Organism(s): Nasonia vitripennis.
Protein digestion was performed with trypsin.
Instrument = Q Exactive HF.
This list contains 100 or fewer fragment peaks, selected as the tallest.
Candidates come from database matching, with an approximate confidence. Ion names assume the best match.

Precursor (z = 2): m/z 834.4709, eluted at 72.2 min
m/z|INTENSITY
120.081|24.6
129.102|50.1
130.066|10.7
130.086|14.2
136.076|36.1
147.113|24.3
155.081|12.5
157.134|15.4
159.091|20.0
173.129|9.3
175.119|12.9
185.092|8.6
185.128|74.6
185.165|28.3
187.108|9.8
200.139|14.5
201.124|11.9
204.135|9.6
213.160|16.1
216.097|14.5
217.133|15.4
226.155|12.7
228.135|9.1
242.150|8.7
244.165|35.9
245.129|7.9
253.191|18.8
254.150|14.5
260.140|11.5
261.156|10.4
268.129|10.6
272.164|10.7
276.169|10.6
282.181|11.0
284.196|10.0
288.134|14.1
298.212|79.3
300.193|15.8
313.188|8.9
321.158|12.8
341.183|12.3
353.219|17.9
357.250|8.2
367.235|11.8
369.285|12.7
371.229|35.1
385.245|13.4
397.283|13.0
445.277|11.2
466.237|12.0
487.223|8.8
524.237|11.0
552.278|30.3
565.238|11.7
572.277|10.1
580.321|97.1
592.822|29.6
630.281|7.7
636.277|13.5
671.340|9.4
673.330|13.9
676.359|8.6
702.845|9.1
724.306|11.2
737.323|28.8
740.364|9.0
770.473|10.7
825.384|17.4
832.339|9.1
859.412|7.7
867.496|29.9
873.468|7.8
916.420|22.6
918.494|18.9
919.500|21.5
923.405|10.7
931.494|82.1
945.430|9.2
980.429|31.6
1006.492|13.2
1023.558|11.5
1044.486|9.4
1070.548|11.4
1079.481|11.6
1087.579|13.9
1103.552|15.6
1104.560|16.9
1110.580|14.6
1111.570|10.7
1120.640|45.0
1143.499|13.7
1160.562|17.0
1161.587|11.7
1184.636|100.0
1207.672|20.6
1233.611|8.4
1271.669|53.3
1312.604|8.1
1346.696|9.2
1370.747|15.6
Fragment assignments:
| m/z | ion |
|---|---|
| 147.113 | y1+ |
| 261.156 | y2+ |
| 445.277 | y4+ |
| 931.494 | y8+ |
| 1087.579 | y10+ |
| 1184.636 | y11+ |
| 592.822 | y11++ |
| 1271.669 | y12+ |
| 1370.747 | y13+ |
| 185.128 | b2+ |
| 298.212 | b3+ |
| 397.283 | b4+ |
| 1110.580 | b11+ |
| 129.102 | y1-H2O+ |
| 130.086 | y1-NH3+ |
| 867.496 | y8-CH4SO+ |
| 1070.548 | y10-NH3+ |
| 1120.640 | y11-CH4SO+ |
| 1207.672 | y12-CH4SO+ |
| 157.134 | a2+ |
| 369.285 | a4+ |
| 254.150 | internal PGV |
| 282.181 | internal IVS-H2O |
| 284.196 | internal AIV |
| 300.193 | internal IVS |
| 341.183 | internal VSPG |
| 371.229 | internal AIVS |
| 487.223 | internal PM[+15.9949]EI |
| 671.340 | internal PM[+15.9949]EIAL |
Candidates, best first: {"IAIVSPGVPM[+15.9949]EIALNK": 0.99}
Chemical formula: C75H130N18O22S
Precursor error: -3.3 ppm
Bonds covered: 10 of 15
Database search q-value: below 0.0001
Measured neutral mass: 1666.927 Da
Residues the ladder does not order: I1-A2, G7-V8, P9-E11, A13-L14
Further peaks fit a co-eluting peptide: LVDSPC[+57.0215]C[+57.0215]IVTSQYGWTANM[+15.9949]ER, 3+, precursor 835.04. Ions: y1+ 175.119, b2+ 213.160, y4+ 565.238, y5+ 636.277, y6+ 737.323, b7+ 832.339, y7+ 923.405, y8+ 980.429, b9+ 1044.486